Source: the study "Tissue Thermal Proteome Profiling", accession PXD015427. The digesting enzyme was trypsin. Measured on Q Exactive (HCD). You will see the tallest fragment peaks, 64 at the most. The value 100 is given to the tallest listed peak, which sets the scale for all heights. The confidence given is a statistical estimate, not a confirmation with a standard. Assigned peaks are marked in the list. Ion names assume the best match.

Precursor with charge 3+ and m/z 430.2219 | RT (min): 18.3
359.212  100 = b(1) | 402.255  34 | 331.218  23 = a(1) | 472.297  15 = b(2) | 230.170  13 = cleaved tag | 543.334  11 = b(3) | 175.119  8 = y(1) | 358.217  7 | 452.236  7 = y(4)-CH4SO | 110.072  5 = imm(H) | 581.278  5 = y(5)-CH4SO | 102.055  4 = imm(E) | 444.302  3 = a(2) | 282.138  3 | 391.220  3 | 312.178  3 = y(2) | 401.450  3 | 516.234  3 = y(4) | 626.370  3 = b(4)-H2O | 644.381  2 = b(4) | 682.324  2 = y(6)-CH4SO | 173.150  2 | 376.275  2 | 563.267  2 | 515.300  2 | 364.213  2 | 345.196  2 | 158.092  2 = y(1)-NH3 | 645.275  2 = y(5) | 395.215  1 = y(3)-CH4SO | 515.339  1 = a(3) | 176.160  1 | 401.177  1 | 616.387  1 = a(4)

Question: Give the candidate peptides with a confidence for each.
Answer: [TMT6plex]-ELATEGM[Oxidation]HR (prob. 99%)

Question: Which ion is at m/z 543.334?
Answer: Peak m/z 543.334 -> b(3): the first 3 residues (ELA), charge 1+.